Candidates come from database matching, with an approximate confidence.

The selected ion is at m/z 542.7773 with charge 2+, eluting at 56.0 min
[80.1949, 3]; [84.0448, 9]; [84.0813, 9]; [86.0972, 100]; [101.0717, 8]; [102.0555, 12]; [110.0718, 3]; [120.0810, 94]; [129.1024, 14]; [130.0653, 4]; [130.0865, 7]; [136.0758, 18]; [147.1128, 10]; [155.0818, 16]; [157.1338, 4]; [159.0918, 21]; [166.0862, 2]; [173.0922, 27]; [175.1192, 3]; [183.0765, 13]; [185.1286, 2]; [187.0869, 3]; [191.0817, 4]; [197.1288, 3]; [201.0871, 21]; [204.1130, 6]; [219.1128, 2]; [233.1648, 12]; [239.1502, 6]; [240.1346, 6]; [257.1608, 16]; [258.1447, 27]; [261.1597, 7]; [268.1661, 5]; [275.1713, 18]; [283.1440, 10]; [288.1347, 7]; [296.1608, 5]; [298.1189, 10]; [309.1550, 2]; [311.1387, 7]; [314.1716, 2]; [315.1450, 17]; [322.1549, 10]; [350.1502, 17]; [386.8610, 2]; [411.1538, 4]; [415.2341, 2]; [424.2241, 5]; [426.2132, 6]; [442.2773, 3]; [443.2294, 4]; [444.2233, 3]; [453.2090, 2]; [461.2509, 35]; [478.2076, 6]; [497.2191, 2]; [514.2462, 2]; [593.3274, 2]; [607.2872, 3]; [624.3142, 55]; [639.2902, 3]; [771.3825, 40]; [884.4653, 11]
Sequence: EALFYWQK - 99%
Elemental formula: C54H73N11O13
Monoisotopic mass: 1083.5389 Da
Error: +1.0 ppm
Intensity explained: 80%
Protein match: Tetratricopeptide repeat protein (FUT82_09805, A0A0B7GSI5)
Peaks accounted for: 86.0972 [L/I immonium], 120.0810 [F immonium], 771.3825 [y5], 461.2509 [y3], 258.1447 [y2-17], 173.0922 [a2], 201.0871 [b2], 159.0918 [W immonium], 136.0758 [Y immonium], 275.1713 [y2], 315.1450 [int WQ], 350.1502 [int YW], 257.1608 [y2-18], 129.1024 [y1-18], 183.0765 [b2-18], 233.1648 [int LF-28], 102.0555 [a1], 884.4653 [y6], 322.1549 [int YW-28], 147.1128 [y1], 283.1440 [int FY-28], 84.0448 [E-18 immonium], 84.0813 [K-17 immonium], 101.0717 [Q immonium], 311.1387 [int FY], 130.0865 [y1-17], 261.1597 [int LF], 478.2076 [int YWQ], 424.2241 [int LFY], 296.1608 [b3-18], 157.1338 [int AL-28], 443.2294 [b4-18], 607.2872 [y4-17], 444.2233 [y3-17], 314.1716 [b3], 185.1286 [int AL], 497.2191 [int FYW]

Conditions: Recorded for this sample: organism: Treponema phagedenis; material: cell pellet. For digestion, trypsin was used. Data acquired on Q Exactive.